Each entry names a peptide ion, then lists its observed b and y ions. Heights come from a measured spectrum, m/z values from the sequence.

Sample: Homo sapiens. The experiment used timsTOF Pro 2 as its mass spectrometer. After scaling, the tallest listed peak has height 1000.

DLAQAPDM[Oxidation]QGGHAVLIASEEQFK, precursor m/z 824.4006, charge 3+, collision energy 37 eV
```
1163.631 <306> (y10);
1122.042 <524> (y21++);
1089.510 <109> (b21++);
1086.523 <366> (y20++);
1064.562 <421> (y9);
1022.494 <524> (y19++);
986.975 <1000> (y18++);
951.478 <268> (y8);
938.449 <361> (y17++);
880.935 <262> (y16++);
838.394 <219> (y7);
817.404 <66> (b16++);
767.357 <235> (y6);
760.862 <273> (b15++);
743.388 <126> (y14++);
714.878 <268> (y13++);
704.320 <213> (b14++);
680.325 <66> (y5);
551.282 <814> (y4);
499.251 <710> (b5);
428.214 <372> (b4);
300.155 <126> (b3);
294.181 <240> (y2);
229.118 <273> (b2)
```

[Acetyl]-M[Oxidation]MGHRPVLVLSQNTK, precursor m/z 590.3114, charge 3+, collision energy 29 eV
```
1192.633 <209> (b10);
1098.652 <176> (y10);
1079.549 <115> (b9);
1001.599 <34> (y9);
980.480 <159> (b8);
902.531 <233> (y8);
867.396 <314> (b7);
811.911 <281> (b14++);
790.440 <716> (y14++);
789.446 <368> (y7);
761.387 <287> (b13++);
724.920 <771> (y13++);
704.365 <260> (b12++);
696.410 <463> (y12++);
690.378 <1000> (y6);
671.275 <95> (b5);
640.336 <196> (b11++);
627.880 <334> (y11++);
596.820 <517> (b10++);
577.294 <942> (y5);
549.830 <142> (y10++);
540.278 <578> (b9++);
515.174 <78> (b4);
490.744 <314> (b8++);
490.262 <118> (y4);
434.202 <679> (b7++);
395.227 <101> (y7++);
384.668 <196> (b6++);
378.115 <186> (b3);
362.203 <206> (y3);
345.693 <155> (y6++);
336.141 <385> (b5++);
321.094 <125> (b2);
248.160 <98> (y2)
```

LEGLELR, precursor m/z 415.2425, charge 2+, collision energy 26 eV
```
716.394 <667> (y6);
587.351 <1000> (y5);
530.330 <111> (y4);
300.155 <164> (b3);
288.203 <184> (y2);
243.134 <367> (b2)
```

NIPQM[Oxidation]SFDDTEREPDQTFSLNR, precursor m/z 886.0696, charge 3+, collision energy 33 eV
```
1215.037 <1000> (y20++);
1184.524 <908> (b20++);
1166.511 <869> (y19++);
1028.964 <671> (y17++);
790.338 <816> (b13++);
737.394 <316> (y6);
600.281 <303> (b5);
453.246 <960> (b4);
228.134 <790> (b2)
```

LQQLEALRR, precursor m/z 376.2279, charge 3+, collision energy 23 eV
```
885.526 <95> (y7);
757.468 <176> (y6);
644.384 <152> (y5);
612.335 <144> (b5);
515.341 <125> (y4);
507.296 <1000> (y8++);
444.304 <232> (y3);
443.267 <849> (y7++);
379.238 <81> (y6++);
370.208 <149> (b3);
331.220 <132> (y2);
322.696 <139> (y5++);
258.174 <269> (y4++);
242.150 <188> (b2)
```

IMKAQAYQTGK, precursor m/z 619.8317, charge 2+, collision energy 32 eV
```
1125.572 <1000> (y10);
994.532 <281> (y9);
934.482 <646> (b8);
866.437 <963> (y8);
806.423 <805> (b7);
795.400 <927> (y7);
667.341 <524> (y6);
596.304 <915> (y5);
572.323 <256> (b5);
444.264 <634> (b4);
433.241 <585> (y4);
373.227 <695> (b3);
305.182 <549> (y3)
```

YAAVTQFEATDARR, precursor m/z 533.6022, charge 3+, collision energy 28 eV
```
1194.586 <9> (y10);
1093.538 <21> (y9);
965.480 <12> (y8);
910.430 <7> (b8);
818.411 <20> (y7);
781.388 <14> (b7);
718.368 <549> (y13++);
689.369 <13> (y6);
682.849 <1000> (y12++);
647.331 <321> (y11++);
634.320 <8> (b6);
618.332 <39> (y5);
597.797 <386> (y10++);
547.273 <106> (y9++);
517.284 <31> (y4);
506.261 <17> (b5);
483.244 <63> (y8++);
409.709 <14> (y7++);
405.213 <14> (b4);
402.257 <63> (y3);
345.188 <38> (y6++);
331.220 <16> (y2);
309.670 <20> (y5++);
306.145 <53> (b3);
235.108 <89> (b2)
```

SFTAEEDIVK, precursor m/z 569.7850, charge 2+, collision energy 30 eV
```
1051.531 <36> (y9);
904.462 <788> (y8);
893.389 <106> (b8);
803.415 <1000> (y7);
732.377 <596> (y6);
665.278 <182> (b6);
603.335 <215> (y5);
536.235 <189> (b5);
474.292 <152> (y4);
407.193 <192> (b4);
336.155 <179> (b3);
235.108 <99> (b2)
```

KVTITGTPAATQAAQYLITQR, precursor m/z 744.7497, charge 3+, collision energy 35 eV
```
1439.785 <60> (b15);
1311.727 <60> (b14);
1292.696 <234> (y11);
1240.690 <201> (b13);
1191.648 <54> (y10);
1169.652 <190> (b12);
1063.589 <332> (y9);
1052.573 <250> (y20++);
1041.594 <266> (b11);
1003.039 <196> (y19++);
992.552 <223> (y8);
965.536 <272> (b19++);
940.546 <772> (b10);
921.515 <658> (y7);
895.973 <533> (y17++);
869.509 <929> (b9);
858.470 <625> (b17++);
801.928 <516> (b16++);
798.472 <326> (b8);
793.457 <864> (y6);
766.415 <217> (y14++);
720.396 <370> (b15++);
701.419 <418> (b7);
682.370 <310> (y12++);
656.367 <457> (b14++);
646.852 <337> (y11++);
630.393 <462> (y5);
620.848 <1000> (b13++);
600.372 <364> (b6);
596.328 <141> (y10++);
585.330 <679> (b12++);
543.350 <277> (b5);
532.298 <310> (y9++);
521.301 <505> (b11++);
517.309 <380> (y4);
496.780 <397> (y8++);
470.777 <65> (b10++);
442.302 <342> (b4);
435.258 <71> (b9++);
404.225 <772> (y3);
329.218 <152> (b3);
303.178 <495> (y2)
```

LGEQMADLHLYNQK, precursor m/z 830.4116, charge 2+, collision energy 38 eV
```
1271.609 <289> (b11);
1232.609 <512> (y10);
1108.546 <372> (b10);
1101.569 <537> (y9);
1030.532 <347> (y8);
995.461 <223> (b9);
915.505 <405> (y7);
858.403 <207> (b8);
802.421 <99> (y6);
745.319 <628> (b7);
665.362 <760> (y5);
630.292 <165> (b6);
559.254 <529> (b5);
552.278 <1000> (y4);
428.214 <372> (b4);
389.214 <727> (y3);
300.155 <611> (b3)
```

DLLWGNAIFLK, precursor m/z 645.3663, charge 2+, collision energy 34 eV
```
1061.614 <250> (y9);
948.530 <1000> (y8);
770.383 <88> (b7);
762.451 <637> (y7);
705.429 <118> (y6);
699.346 <41> (b6);
591.386 <45> (y5);
585.303 <56> (b5);
528.282 <47> (b4);
520.349 <71> (y4);
407.265 <136> (y3);
342.202 <254> (b3);
260.197 <136> (y2);
229.118 <181> (b2)
```

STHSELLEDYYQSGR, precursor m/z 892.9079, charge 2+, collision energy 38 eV
```
1466.643 <687> (b12);
1459.670 <361> (y12);
1243.595 <265> (y10);
1175.521 <566> (b10);
1130.511 <277> (y9);
1017.427 <1000> (y8);
1012.458 <747> (b9);
897.431 <145> (b8);
888.385 <494> (y7);
773.358 <879> (y6);
768.389 <711> (b7);
655.305 <783> (b6);
610.294 <337> (y5);
542.221 <868> (b5);
447.231 <650> (y4);
413.178 <325> (b4);
326.146 <879> (b3)
```